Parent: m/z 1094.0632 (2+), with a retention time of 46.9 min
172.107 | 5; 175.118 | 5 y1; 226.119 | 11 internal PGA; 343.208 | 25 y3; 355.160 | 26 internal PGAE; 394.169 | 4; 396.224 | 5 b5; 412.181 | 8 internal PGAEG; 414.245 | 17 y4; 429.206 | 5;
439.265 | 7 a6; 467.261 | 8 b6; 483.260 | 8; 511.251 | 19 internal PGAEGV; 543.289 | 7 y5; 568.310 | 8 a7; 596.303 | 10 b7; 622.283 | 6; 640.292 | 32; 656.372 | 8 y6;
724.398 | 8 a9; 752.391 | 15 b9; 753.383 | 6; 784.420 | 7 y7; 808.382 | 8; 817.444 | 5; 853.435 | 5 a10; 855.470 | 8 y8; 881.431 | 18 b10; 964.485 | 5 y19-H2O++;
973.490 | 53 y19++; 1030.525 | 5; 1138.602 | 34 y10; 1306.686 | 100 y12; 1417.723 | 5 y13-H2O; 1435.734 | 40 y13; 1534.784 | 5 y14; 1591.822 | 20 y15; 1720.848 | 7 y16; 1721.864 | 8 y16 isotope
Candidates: {"AGLPGAEGVEPAPWAQLEAPAR": 0.99}
Elemental formula: C98H151N27O30; Theoretical neutral mass: 2186.1120 Da; Error: -0.1 ppm; Intensity explained: 86%; Neutral mass: 2186.112 Da

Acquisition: The sample material stems from Homo sapiens. Acquired with HCD fragmentation.